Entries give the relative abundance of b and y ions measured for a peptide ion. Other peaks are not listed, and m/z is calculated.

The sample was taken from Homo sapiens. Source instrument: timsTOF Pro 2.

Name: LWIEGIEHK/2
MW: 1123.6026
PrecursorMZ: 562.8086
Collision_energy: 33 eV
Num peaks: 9
284.172 52 y2
300.171 39 b2
413.214 63 y3
413.255 56 b3
526.298 54 y4
583.320 44 y5
712.362 100 y6
825.446 67 y7
1011.526 29 y8

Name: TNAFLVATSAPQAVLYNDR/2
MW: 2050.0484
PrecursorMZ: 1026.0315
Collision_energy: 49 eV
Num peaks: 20
216.098 4 b2
287.135 38 b3
404.189 50 y3
434.203 74 b4
547.287 78 b5
567.252 22 y4
646.356 77 b6
680.336 50 y5
717.393 54 b7
779.405 34 y6
818.441 41 b8
850.442 27 y7
976.510 45 b10
978.500 18 y8
1075.553 100 y9
1146.590 61 y10
1233.622 49 y11
1334.670 32 y12
1405.707 23 y13
1504.775 45 y14

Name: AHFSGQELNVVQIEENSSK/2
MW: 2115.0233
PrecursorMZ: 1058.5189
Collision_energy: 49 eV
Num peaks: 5
356.172 38 b3
564.262 35 y5
628.284 100 b6
693.305 29 y6
757.326 83 b7

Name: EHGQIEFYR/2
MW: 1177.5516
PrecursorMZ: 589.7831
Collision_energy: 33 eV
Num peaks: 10
267.109 31 b2
324.130 49 b3
338.182 25 y2
452.189 42 b4
485.251 60 y3
565.273 50 b5
614.293 43 y4
727.377 34 y5
855.436 38 y6
912.457 100 y7

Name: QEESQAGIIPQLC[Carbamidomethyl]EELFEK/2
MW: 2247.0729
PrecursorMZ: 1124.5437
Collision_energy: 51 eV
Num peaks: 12
387.151 100 b3
423.224 70 y3
602.242 43 b5
673.279 69 b6
730.300 76 b7
794.393 70 y6
843.384 65 b8
954.424 63 y7
956.468 57 b9
1292.619 51 y10
1405.703 43 y11
1646.846 28 y14

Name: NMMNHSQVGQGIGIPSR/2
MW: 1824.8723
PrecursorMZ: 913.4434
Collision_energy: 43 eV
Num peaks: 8
359.204 62 y3
491.174 47 b4
529.309 50 y5
884.495 71 y9
983.563 54 y10
999.414 100 b9
1198.654 67 y12
1297.578 65 b12

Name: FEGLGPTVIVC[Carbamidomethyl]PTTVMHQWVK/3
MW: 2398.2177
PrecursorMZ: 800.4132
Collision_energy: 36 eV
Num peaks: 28
277.118 34 b2
334.140 37 b3
349.193 53 y5(2+)
432.261 33 y3
447.224 34 b4
504.245 30 b5
514.771 40 y8(2+)
560.319 100 y4
613.821 76 y10(2+)
693.836 38 y11(2+)
702.346 24 b7
743.371 44 y12(2+)
799.913 46 y13(2+)
801.414 44 b8
828.419 15 y6
849.447 41 y14(2+)
899.971 29 y15(2+)
920.460 24 b17(2+)
927.487 25 y7
948.497 24 y16(2+)
977.008 32 y17(2+)
1028.535 27 y8
1033.550 44 y18(2+)
1062.061 62 y19(2+)
1129.582 20 y9
1173.597 29 b11
1226.635 22 y10
1485.734 16 y12

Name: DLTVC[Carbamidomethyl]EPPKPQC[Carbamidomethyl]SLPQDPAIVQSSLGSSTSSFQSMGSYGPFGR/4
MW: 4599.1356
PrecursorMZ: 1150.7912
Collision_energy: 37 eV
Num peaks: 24
429.234 69 b4
476.262 53 y4
529.740 82 y10(2+)
533.283 78 y5
667.303 84 y12(2+)
696.346 54 y6
710.819 47 y13(2+)
718.308 95 b6
754.335 23 y14(2+)
756.845 100 b13(2+)
783.378 28 y7
813.387 76 b14(2+)
840.400 68 y8
920.402 86 y18(2+)
971.440 18 y9
983.456 30 b17(2+)
1058.472 13 y10
1124.043 67 b20(2+)
1173.577 6 b21(2+)
1177.540 40 y23(2+)
1186.531 56 y11
1269.600 35 y25(2+)
1333.599 62 y12
1488.196 84 y29(2+)

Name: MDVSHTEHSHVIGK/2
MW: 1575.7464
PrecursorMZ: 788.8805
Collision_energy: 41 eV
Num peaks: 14
317.218 88 y3
416.287 70 y4
433.175 100 b4
553.346 80 y5
640.378 85 y6
671.282 76 b6
777.437 40 y7
800.324 65 b7
906.479 24 y8
937.383 75 b8
1007.527 72 y9
1024.415 59 b9
1161.474 79 b10
1260.543 48 b11

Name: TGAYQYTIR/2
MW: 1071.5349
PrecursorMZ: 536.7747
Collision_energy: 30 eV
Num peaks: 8
389.251 100 y3
393.177 70 b4
552.314 25 y4
680.373 82 y5
684.299 47 b6
843.436 31 y6
914.473 77 y7
971.495 56 y8